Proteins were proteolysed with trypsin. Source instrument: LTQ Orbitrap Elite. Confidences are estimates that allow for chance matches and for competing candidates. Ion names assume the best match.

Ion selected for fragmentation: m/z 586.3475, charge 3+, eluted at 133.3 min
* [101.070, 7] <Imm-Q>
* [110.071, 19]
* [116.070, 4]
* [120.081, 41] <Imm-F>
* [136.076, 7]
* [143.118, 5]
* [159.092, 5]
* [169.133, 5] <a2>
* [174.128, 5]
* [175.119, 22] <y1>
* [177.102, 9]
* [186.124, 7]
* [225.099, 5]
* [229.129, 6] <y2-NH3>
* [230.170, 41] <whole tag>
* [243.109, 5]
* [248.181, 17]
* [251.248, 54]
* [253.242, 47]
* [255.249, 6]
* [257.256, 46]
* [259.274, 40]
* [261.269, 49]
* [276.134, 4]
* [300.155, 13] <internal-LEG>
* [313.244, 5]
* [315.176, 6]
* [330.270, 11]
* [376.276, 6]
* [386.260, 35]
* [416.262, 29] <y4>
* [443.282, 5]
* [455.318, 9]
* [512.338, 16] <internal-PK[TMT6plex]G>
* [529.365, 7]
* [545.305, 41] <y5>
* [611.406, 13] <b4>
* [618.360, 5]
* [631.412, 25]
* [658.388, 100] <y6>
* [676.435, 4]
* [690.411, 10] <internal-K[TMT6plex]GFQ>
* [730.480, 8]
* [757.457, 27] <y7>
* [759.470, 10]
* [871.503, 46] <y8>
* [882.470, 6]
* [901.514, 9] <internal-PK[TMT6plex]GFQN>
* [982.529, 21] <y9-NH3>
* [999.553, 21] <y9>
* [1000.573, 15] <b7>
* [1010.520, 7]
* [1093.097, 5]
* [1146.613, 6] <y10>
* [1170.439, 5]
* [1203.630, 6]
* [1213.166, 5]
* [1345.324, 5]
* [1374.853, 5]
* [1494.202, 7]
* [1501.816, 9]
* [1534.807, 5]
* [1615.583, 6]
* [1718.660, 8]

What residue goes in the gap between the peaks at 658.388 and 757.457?
Difference 99.069, in line with valine (V) (residue mass 99.068).

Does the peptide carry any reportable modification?
Yes. Modification list: a TMT 6/10/11-plex tag on K3.

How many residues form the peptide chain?
Peptide length = 14 residues.

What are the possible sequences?
VPK[TMT6plex]GFQNVLEGLAR
Assignment confidence: 99%

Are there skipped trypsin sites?
The chain stayed uncut after K3, which makes 1.

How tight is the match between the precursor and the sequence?
m/z calculated: 586.3472. Resulting error: +0.5 ppm.